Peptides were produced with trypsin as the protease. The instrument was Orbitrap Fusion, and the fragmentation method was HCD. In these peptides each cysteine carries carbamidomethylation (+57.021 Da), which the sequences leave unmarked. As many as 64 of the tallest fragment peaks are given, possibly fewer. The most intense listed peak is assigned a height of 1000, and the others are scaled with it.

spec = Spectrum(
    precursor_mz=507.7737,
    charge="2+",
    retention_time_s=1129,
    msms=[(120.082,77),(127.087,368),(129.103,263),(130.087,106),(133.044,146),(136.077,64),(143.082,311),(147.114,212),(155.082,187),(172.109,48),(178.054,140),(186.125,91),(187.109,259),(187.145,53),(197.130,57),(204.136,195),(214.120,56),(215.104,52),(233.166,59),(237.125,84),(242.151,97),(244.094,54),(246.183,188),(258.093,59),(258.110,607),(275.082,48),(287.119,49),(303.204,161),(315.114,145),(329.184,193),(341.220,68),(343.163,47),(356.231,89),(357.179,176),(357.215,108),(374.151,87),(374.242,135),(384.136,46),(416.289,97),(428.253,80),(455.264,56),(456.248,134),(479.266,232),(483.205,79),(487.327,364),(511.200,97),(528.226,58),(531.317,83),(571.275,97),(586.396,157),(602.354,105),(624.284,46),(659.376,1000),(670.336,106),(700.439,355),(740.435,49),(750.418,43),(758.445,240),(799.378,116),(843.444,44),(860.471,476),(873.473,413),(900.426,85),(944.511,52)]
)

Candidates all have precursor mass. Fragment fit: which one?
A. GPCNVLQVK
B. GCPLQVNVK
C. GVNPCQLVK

The answer is GPCNVLQVK, option A. b and y ion matches: 11 for A, 5 for B and 5 for C.

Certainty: 99%
Matched peaks: y7 at 860.471; a2 at 127.087; y4 at 487.327; y6 at 700.439; y1-H2O at 129.103; y8^2 at 479.266; y1 at 147.114; y2 at 246.183; b2 at 155.082; y5 at 586.396; C(cam) immonium at 133.044; b3 at 315.114; y3 at 374.242; y3-NH3 at 357.215; y1-NH3 at 130.087; b5-NH3 at 511.200; y3-H2O at 356.231; int CNV at 374.151; int VLQ at 341.220; b5 at 528.226; int NVLQ at 455.264; a3 at 287.119; b6-NH3 at 624.284; y7-NH3 at 843.444